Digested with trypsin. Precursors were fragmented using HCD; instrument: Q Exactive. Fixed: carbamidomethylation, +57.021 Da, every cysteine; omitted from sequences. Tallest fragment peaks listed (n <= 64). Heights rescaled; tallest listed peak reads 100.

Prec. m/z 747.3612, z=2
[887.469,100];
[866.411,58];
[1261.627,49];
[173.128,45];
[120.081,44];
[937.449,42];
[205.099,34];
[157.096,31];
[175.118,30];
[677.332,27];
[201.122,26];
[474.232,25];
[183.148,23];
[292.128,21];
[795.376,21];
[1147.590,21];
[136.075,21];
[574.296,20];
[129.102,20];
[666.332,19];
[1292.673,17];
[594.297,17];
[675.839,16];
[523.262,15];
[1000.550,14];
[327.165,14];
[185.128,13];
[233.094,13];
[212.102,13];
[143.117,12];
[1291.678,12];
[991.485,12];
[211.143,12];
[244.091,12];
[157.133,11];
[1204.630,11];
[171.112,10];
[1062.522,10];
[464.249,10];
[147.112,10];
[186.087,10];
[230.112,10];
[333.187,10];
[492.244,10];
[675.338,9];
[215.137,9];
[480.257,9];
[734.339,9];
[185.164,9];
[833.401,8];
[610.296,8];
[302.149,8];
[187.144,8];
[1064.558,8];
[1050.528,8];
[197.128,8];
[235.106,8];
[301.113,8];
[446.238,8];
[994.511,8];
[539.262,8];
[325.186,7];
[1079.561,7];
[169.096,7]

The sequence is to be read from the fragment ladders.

The precursor is at m/z 747.3612, its charge is 2+, and its neutral mass is 1492.708 Da.

y series read C-terminus first; origin at water plus a proton (19.018):
y1 175.118: +156.100 = R
y3 333.187: +158.069 = a gap, perhaps A + S, or G + T
y4 480.257: +147.070 = F
y5 666.332: +186.075 = W
y6 795.376: +129.044 = E
y7 866.411: +71.035 = A
y8 937.449: +71.038 = A
y9 1050.528: +113.079 = L/I
y10 1147.590: +97.062 = P
y? 1261.627: +114.037 = tentatively N, or G + G
Delta mass, final y ion to intact peptide (MH+): 232.09 = a gap, perhaps M + T

Combined: <232.09><114.037>PLAAEWF<158.069>R. These steps give only the mass of each gap. L = Leu or Ile.

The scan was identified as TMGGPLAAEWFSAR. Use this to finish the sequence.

232.09 = TM (calculated 232.088)
114.037 = GG (calculated 114.043)
158.069 = SA (calculated 158.069)
Total: 1492.713 Da calculated, 1492.708 Da from the precursor.

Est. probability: 0.99
Annotated peaks: 866.411 = y7; 1261.627 = y12; 120.081 = Imm-F; 937.449 = y8; 205.099 = a2; 175.118 = y1; 795.376 = y6; 1147.590 = y10; 574.296 = y10++; 666.332 = y5; 594.297 = y11-NH3++; 233.094 = b2; 212.102 = int GGP; 333.187 = y3; 480.257 = y4; 610.296 = b7-H2O; 1050.528 = y9; 539.262 = b6-H2O; 325.186 = int GGPL